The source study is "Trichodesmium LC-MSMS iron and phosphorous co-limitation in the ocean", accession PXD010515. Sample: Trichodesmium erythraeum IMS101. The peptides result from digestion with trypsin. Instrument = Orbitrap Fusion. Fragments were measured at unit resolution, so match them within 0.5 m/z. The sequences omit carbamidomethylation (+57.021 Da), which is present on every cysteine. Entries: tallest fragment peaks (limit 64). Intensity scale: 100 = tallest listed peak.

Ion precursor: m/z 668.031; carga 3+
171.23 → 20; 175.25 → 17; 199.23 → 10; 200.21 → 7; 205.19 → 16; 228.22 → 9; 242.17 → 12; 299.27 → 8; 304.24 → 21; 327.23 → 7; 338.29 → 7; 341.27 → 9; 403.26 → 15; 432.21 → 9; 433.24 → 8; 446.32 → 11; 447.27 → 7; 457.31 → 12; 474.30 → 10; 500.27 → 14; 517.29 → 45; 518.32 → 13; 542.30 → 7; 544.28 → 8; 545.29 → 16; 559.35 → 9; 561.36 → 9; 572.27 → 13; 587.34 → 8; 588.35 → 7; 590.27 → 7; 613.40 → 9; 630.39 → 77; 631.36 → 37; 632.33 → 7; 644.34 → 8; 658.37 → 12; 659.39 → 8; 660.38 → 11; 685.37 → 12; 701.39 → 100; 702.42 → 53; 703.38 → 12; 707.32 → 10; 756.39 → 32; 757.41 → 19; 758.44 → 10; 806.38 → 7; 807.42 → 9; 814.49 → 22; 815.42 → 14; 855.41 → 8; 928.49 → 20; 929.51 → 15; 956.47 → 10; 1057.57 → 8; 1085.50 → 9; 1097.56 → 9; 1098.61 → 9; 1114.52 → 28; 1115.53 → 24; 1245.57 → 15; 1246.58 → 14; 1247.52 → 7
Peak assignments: 175.25 y(1), 403.26 y(3), 517.29 y(4), 630.39 y(5), 701.39 y(6), 814.49 y(7), 928.49 y(8), 1057.57 y(9), 1114.52 y(10), 1245.57 y(11), 205.19 b(2), 474.30 b(5), 587.34 b(6), 658.37 b(7), 500.27 y(4)-NH3, 613.40 y(5)-NH3, 446.32 a(5), 559.35 a(6), 304.24 y(2) or b(3), 756.39 y(14)-H2O^2 or y(14)-NH3^2, 518.32 y(4)+i, 631.36 y(5)+i, 702.42 y(6)+i, 815.42 y(7)+i, 929.51 y(8)+i, 1115.53 y(10)+i, 1246.58 y(11)+i
Plausible peptides: {"FGVIGLAVMGENLALNVER": "99%"}
PTMs: none
Calculated mass: 2001.0717 Da
Backbone bonds with an ion: 14 of 18
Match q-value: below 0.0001
Protein match: 6-phosphogluconate dehydrogenase, decarboxylating (Tery_1834, Q114I4)
Protein's organism: Trichodesmium erythraeum